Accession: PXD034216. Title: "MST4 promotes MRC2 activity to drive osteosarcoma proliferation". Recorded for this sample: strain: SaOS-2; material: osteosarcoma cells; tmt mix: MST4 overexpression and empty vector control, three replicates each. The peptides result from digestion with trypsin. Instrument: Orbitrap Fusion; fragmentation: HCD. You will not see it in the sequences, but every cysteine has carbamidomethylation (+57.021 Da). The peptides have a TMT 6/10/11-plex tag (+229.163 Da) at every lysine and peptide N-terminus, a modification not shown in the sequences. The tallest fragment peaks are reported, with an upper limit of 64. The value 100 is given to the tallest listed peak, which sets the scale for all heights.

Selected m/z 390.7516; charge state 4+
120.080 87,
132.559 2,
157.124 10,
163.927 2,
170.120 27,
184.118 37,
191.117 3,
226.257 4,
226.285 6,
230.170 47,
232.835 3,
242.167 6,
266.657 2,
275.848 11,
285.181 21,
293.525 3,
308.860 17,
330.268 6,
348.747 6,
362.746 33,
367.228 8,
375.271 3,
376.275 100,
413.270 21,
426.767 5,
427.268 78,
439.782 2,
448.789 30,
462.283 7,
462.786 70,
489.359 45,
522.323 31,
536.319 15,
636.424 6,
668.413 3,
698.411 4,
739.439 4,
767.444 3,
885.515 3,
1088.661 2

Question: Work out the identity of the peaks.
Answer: 376.275 y1 +K, 489.359 y2 +L, 636.424 y3 +F, 367.228 b1 +H, 184.118 b1²⁺, 362.746 b2²⁺ +K, 242.167 b2³⁺, 427.268 b3²⁺ +E, 285.181 b3³⁺, 462.786 b4²⁺ +A, 308.860 b4³⁺, 536.319 b5²⁺ +F, 120.080 imm. F, 230.170 cleaved tag

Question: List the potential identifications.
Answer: HKEAFLK
Confidence in the match: 99%

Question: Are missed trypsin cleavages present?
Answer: Cleavage did not occur after K2; the total is 1.

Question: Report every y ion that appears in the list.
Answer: y1, y2 and y3.

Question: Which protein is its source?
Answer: Dihydrolipoyllysine-residue succinyltransferase component of 2-oxoglutarate dehydrogenase complex, mitochondrial (DLST, P36957), residues 266 to 272.